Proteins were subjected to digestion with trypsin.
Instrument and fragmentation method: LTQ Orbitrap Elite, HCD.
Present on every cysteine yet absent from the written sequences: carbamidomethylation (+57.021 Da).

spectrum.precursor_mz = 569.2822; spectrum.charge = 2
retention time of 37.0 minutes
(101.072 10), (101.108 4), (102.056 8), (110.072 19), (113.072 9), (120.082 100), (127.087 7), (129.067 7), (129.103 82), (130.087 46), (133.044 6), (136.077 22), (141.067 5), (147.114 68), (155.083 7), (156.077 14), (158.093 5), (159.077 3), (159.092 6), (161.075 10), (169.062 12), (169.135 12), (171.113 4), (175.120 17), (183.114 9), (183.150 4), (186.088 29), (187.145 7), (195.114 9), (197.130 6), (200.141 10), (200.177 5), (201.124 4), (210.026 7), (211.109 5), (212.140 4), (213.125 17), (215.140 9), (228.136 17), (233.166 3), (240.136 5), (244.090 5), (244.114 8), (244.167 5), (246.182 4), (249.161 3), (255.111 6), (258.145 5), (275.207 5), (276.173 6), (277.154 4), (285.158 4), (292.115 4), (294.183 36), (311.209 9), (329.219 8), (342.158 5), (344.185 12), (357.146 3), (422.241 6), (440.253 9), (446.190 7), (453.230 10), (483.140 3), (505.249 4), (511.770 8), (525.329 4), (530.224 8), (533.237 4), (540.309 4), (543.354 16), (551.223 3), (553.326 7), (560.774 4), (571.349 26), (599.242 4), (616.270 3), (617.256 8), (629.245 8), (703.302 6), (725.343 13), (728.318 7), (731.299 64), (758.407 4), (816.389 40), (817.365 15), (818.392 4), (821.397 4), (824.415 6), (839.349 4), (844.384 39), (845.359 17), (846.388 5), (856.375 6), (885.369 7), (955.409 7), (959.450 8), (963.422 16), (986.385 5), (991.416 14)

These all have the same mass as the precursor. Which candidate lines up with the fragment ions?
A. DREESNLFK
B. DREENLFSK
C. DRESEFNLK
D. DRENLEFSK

DREESNLFK, choice A.

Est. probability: 99%
Labelled peaks:
y1 147.114
y2 294.183
y8++ 511.770
b4 530.224
b5 617.256
b6 731.299
b7 844.384
y1-H2O 129.103
y1-NH3 130.087
y2-H2O 276.173
y2-NH3 277.154
b2-NH3 255.111
b5-H2O 599.242
b6-H2O++ 357.146
a6 703.302
a7 816.389
p-NH3++ 560.774
K immonium 101.108
E immonium 102.056
F immonium 120.082